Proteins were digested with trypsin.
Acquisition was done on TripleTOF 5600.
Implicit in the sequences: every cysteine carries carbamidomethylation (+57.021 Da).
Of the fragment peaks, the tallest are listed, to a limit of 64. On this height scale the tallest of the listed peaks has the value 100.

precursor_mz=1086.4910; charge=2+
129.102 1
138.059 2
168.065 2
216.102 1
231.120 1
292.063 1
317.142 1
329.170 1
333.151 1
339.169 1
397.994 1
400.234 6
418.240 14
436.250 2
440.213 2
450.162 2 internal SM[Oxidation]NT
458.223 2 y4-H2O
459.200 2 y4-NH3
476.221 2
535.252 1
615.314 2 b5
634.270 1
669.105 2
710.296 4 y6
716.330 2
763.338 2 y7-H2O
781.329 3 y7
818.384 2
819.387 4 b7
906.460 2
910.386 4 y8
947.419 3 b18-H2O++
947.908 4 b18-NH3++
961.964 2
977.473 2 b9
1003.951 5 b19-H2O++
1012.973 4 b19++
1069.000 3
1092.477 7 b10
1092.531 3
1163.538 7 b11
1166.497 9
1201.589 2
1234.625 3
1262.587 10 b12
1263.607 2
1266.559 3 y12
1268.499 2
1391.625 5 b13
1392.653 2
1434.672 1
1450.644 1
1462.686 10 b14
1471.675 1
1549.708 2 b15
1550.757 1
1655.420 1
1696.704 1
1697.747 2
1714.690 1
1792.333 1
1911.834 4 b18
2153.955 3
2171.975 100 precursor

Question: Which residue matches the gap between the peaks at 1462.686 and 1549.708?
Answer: For a gap of 87.022, the match is serine (S), with residue mass 87.032.

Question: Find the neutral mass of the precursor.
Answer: 2170.967 Da, calculated as (m/z − 1.00728) × 2.

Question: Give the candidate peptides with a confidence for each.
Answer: RLSEEGFSADAVEASM[Oxidation]NTIE
Assignment confidence: 99%
Not ruled out: -

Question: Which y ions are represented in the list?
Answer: y6, y7, y8 and y12.

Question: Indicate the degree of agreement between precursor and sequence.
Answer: Calculated m/z 1086.4917 implies an error of -0.6 ppm.

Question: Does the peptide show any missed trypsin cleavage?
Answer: Cleavage did not occur after R1; the total is 1.